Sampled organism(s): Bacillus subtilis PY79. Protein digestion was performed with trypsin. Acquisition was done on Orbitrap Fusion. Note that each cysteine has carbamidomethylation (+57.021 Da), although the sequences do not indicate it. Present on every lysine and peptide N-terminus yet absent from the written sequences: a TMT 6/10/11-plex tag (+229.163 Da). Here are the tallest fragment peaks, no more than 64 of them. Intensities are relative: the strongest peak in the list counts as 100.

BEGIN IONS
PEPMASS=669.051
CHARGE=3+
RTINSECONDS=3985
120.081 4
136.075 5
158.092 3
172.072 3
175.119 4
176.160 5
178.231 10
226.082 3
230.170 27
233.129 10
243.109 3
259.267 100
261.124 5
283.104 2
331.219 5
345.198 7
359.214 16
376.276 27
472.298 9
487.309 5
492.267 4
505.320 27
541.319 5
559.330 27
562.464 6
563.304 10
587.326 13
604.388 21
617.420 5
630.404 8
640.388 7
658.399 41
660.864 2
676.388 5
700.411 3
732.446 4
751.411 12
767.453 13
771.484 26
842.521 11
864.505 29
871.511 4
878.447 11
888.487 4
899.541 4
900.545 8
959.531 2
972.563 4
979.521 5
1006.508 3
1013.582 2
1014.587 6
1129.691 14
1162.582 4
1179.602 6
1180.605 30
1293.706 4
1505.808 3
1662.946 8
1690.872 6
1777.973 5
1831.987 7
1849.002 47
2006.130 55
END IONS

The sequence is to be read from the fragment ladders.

The uncharged mass of the precursor at m/z 669.051 (3+) is 2004.131 Da.

y series, read from the C-terminus, beginning at water plus a proton (19.018):
y1 376.276: +357.258 = K(+229.16)
y2 505.320: +129.044 = E
y3 604.388: +99.068 = V
y4 767.453: +163.065 = Y
y5 864.505: +97.052 = P
Remaining mass between the last y ion and MH+: 1140.63 = a gap, not read here

b series, read from the N-terminus, beginning at a proton (1.007):
b1 359.214: +358.207 = E with the terminal +229.16
b2 472.298: +113.084 = L/I
b3 559.330: +87.032 = S
b4 658.399: +99.069 = V
b5 771.484: +113.085 = L/I
b6 842.521: +71.037 = A
b7 899.541: +57.020 = G
b8 1013.582: +114.041 = N

b 1013.582 plus y 864.505 differs from the neutral mass plus two protons by 128.06 = Q

The peptide matched here is ELSVLAGNQPYVEK; its mass is calculated as 2004.130 Da. These steps cannot tell L from I.

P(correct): 99%
Annotation: 376.276 [y1], 505.320 [y2], 604.388 [y3], 767.453 [y4], 864.505 [y5], 359.214 [b1], 472.298 [b2], 559.330 [b3], 658.399 [b4], 771.484 [b5], 842.521 [b6], 899.541 [b7], 1013.582 [b8], 487.309 [y2-H2O], 541.319 [b3-H2O], 640.388 [b4-H2O], 331.219 [a1], 630.404 [a4], 243.109 [internal-AGN], 136.075 [immonium Y], 230.170 [cleaved tag]